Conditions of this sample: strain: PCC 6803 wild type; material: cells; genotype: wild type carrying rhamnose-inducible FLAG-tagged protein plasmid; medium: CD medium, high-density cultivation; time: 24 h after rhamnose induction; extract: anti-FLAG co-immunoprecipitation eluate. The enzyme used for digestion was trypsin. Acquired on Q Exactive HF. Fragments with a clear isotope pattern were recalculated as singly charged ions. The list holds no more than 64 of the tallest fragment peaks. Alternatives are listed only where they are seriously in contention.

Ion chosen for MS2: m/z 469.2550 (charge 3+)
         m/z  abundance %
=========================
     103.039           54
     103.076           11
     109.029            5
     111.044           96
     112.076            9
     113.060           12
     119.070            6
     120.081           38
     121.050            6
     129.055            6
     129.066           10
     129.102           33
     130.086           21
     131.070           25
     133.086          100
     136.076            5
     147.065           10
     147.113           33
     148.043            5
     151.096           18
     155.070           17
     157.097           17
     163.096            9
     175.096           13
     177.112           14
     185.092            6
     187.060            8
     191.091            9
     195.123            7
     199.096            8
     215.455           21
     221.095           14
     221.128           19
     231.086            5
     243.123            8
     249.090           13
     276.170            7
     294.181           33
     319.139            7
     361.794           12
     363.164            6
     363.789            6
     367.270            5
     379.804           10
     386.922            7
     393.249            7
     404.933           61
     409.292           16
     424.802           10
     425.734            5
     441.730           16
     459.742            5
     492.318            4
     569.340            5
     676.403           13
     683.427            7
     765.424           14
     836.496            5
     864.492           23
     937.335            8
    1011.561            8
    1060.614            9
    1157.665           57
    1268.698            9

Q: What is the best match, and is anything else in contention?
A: M(ox)TPERVPSVVFK
Posterior probability: 0.99

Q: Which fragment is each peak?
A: 120.081 [imm F], 129.102 [y1-H2O], 130.086 [y1-NH3], 147.113 [y1], 185.092 [b2-CH4SO], 221.095 [a2], 249.090 [b2], 276.170 [y2-H2O], 294.181 [y2], 393.249 [y3], 492.318 [y4], 676.403 [y6], 1060.614 [y9], 1157.665 [y10]